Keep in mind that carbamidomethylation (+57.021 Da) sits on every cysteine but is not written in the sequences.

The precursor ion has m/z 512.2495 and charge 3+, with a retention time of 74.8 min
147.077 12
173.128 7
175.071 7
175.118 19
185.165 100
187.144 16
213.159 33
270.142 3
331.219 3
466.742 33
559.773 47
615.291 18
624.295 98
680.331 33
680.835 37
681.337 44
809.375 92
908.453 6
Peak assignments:
m/z 175.12: y1
m/z 331.22: y2
m/z 466.74: y7^2+
m/z 559.77: y9^2+
m/z 624.30: y10^2+
m/z 680.84: y11^2+
m/z 175.07: b2
m/z 615.29: y10-H2O^2+
m/z 270.14: b3-H2O
m/z 147.08: a2
m/z 681.34: y11^2+ M+1
Best match: SSIEADTIEEERR (prob. 99%)
Calculated mass: 1533.7271 Da
Share of listed intensity explained: 53%
Neutral mass: 1533.727 Da

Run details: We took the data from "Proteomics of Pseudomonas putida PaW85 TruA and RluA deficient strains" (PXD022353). The specimen is from Pseudomonas putida KT2440. The sample: strain: PaW85 (KT2440 isogenic); material: whole cells; genotype: rluA deletion; medium: M9 glucose + casamino acids; time: mid-log phase. Protease: trypsin. Acquired on LTQ Orbitrap XL.